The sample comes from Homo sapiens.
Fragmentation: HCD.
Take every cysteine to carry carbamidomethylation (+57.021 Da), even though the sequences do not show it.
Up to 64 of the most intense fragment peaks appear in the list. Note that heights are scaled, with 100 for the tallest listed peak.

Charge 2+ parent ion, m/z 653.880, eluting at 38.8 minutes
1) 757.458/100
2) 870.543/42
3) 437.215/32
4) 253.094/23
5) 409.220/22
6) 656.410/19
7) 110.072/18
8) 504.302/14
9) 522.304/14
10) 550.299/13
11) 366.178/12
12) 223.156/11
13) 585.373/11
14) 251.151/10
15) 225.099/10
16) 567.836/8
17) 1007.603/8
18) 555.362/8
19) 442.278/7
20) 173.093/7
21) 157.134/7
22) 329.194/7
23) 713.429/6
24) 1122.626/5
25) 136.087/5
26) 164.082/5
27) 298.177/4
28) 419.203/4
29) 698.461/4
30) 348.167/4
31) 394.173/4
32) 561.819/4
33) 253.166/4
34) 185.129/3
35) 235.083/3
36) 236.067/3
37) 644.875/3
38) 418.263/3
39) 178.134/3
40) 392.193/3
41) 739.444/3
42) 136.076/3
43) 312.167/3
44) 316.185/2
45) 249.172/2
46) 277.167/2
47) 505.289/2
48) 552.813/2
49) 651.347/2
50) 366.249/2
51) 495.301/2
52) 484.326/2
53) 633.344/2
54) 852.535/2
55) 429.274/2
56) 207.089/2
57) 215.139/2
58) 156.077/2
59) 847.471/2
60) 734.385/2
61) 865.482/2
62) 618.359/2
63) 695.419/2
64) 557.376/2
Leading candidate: ALDHITTLLRPG
Confidence: firm
PTMs: none
Theoretical neutral mass: 1305.7405 Da
Backbone bonds with an ion: 10 of 11
From protein: Phenylethanolamine N-methyltransferase (PNMT, P11086)
Position in protein: 197-208
Organism: Homo sapiens
Order not fixed by the main ion series: P11-G12
Peak assignments:
1) 757.458/100 y7
2) 870.543/42 y8
3) 437.215/32 b4
4) 253.094/23 internal DH
5) 409.220/22 a4
6) 656.410/19 y6
7) 110.072/18 imm. H
8) 504.302/14 y9++
9) 522.304/14 a5
10) 550.299/13 b5
11) 366.178/12 internal LDH
12) 223.156/11 internal HI-CO
13) 585.373/11 unassigned
14) 251.151/10 internal HI
15) 225.099/10 internal DH-CO
16) 567.836/8 b10++
17) 1007.603/8 y9
18) 555.362/8 y5
19) 442.278/7 y4
20) 173.093/7 y2
21) 157.134/7 a2
22) 329.194/7 y3
23) 713.429/6 unassigned
24) 1122.626/5 y10
25) 136.087/5 unassigned
26) 164.082/5 unassigned
27) 298.177/4 internal ITT-H2O
28) 419.203/4 b4-H2O
29) 698.461/4 unassigned
30) 348.167/4 unassigned
31) 394.173/4 unassigned
32) 561.819/4 y10++
33) 253.166/4 unassigned
34) 185.129/3 b2
35) 235.083/3 unassigned
36) 236.067/3 unassigned
37) 644.875/3 prec-H2O++
38) 418.263/3 unassigned
39) 178.134/3 unassigned
40) 392.193/3 unassigned
41) 739.444/3 y7-H2O
42) 136.076/3 unassigned
43) 312.167/3 y3-NH3
44) 316.185/2 internal ITT
45) 249.172/2 unassigned
46) 277.167/2 unassigned
47) 505.289/2 unassigned
48) 552.813/2 y10-H2O++
49) 651.347/2 b6
50) 366.249/2 unassigned
51) 495.301/2 y9-H2O++
52) 484.326/2 internal TLLR
53) 633.344/2 unassigned
54) 852.535/2 y8-H2O
55) 429.274/2 internal ITTL
56) 207.089/2 unassigned
57) 215.139/2 internal IT
58) 156.077/2 unassigned
59) 847.471/2 b8-H2O
60) 734.385/2 b7-H2O
61) 865.482/2 b8
62) 618.359/2 y11++
63) 695.419/2 unassigned
64) 557.376/2 unassigned